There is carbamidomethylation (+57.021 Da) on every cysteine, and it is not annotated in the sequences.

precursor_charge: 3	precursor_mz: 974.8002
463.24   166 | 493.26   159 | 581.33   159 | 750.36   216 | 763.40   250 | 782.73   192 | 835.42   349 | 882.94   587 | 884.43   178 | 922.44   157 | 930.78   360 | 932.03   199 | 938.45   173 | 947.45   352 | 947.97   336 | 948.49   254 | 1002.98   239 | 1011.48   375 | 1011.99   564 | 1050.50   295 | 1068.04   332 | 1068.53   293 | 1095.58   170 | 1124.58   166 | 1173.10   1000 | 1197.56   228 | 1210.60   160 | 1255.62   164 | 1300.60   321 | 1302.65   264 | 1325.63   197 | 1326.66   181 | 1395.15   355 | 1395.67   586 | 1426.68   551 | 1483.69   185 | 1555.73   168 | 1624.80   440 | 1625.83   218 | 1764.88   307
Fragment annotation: 1173.10 is y22^2+ | 882.94 is y17^2+ | 1011.99 is y19^2+ isotope | 1011.48 is y19^2+ | 947.45 is y18^2+ | 1068.04 is y20^2+ | 1764.88 is y17 | 1050.50 is y10 | 1002.98 is y19-17^2+ | 1197.56 is y11 | 750.36 is y6 | 1325.63 is y12 | 1483.69 is y14 | 938.45 is y18-18^2+ | 463.24 is y3 | 1124.58 is y21^2+ | 581.33 is int. PLLQE | 922.44 is y8
Proposed peptide: SSECNPLLQEPIASAQFGATAGTECRK (very high, 99%)
Chemical formula: C121H196N36O44S2; Monoisotopic mass: 2921.3648 Da; Precursor error: +4.8 ppm; Taxon: Homo sapiens; Precursor neutral mass: 2921.379 Da; Stretches of unproven order: S1-N5, P11-A13, S14-A15, G18-A19, T20-A21, G22-E24, C25-K27

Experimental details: The material is from Homo sapiens. Sample details: treatment: SP1 motif DNA; method: label-free; reduction/alkylation: DTT and iodoacetamide. Enzymatic digestion was performed using trypsin. How were the ions fragmented? By HCD.